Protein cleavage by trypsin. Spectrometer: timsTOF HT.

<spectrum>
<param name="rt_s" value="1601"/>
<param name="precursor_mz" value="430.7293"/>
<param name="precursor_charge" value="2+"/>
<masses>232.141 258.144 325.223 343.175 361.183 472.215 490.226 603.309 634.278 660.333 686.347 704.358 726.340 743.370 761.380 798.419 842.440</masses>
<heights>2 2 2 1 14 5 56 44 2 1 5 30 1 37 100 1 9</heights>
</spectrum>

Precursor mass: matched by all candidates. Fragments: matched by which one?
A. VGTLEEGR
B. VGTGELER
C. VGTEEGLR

A = VGTLEEGR. Count the b and y ions that match: 7 for A, 5 for B and 5 for C.

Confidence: firm
What each peak is:
232.141	y2
258.144	b3
343.175	y3-H2O
361.183	y3
472.215	y4-H2O
490.226	y4
603.309	y5
704.358	y6
743.370	y7-H2O
761.380	y7